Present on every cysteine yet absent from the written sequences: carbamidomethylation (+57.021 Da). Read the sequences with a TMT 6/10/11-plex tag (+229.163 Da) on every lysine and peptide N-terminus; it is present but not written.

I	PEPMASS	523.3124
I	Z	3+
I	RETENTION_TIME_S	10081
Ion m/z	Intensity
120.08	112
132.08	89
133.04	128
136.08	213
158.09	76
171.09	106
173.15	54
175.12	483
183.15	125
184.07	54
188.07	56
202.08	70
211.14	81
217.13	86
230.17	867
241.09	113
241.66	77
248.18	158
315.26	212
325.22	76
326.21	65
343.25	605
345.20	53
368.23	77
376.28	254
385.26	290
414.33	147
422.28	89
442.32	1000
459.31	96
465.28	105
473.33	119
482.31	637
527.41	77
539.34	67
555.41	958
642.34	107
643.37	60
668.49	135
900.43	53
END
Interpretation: LVLIGSNCPPLR - 99%
Modifications: only the fixed ones
Formula: C67[13C]4H123N18[15N]O18S
Error: +2.2 ppm
Cleavages seen: 8 of 11
Identified fragments: 175.12 (y1 +R), 385.26 (y3 +PL), 482.31 (y4 +P), 241.66 (y4++), 642.34 (y5 +C), 900.43 (y8 +GSN), 343.25 (b1 +L), 442.32 (b2 +V), 555.41 (b3 +L), 668.49 (b4 +I), 158.09 (y1-NH3), 368.23 (y3-NH3), 465.28 (y4-NH3), 315.26 (a1), 414.33 (a2), 527.41 (a3), 183.15 (internal-PL-CO), 184.07 (internal-SN-H2O), 202.08 (internal-SN), 211.14 (internal-PL), 133.04 (immonium C(cam)), 230.17 (tag ion)

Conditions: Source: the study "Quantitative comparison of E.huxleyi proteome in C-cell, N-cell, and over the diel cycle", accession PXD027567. The sample material stems from Emiliania huxleyi. The digestion used trypsin. Acquisition details: instrument Q Exactive HF, fragmentation HCD.